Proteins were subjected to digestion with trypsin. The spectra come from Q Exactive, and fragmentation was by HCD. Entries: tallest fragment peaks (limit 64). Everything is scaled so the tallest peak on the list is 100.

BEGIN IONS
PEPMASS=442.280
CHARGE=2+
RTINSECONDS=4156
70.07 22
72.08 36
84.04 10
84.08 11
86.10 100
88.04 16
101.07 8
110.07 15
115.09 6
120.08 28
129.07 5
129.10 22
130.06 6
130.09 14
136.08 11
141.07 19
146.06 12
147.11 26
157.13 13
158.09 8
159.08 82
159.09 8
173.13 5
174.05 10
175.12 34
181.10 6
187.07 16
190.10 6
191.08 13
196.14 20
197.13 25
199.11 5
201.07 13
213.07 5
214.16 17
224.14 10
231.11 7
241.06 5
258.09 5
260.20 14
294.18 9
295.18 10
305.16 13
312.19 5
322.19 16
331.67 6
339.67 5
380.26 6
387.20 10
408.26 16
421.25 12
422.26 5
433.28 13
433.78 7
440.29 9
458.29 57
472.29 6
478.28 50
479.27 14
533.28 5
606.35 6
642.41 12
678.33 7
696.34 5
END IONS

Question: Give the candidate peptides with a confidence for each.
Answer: QLAIPTLK
Confidence: probable

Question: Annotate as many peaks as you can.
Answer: immonium P 70.07 | immonium Q-NH3 84.04 | immonium K-NH3 84.08 | immonium L/I 86.10 | a1+ 101.07 | y1-H2O+ 129.10 | y1-NH3+ 130.09 | y1+ 147.11 | a2+ 214.16 | b2-H2O+ 224.14 | y2+ 260.20 | internal IPT-H2O 294.18 | b3-H2O+ 295.18 | internal IPT 312.19 | b4-H2O+ 408.26 | prec-H2O++ 433.28 | prec-NH3++ 433.78 | y4-H2O+ 440.29 | y4+ 458.29 | b6-H2O+ 606.35 | y6+ 642.41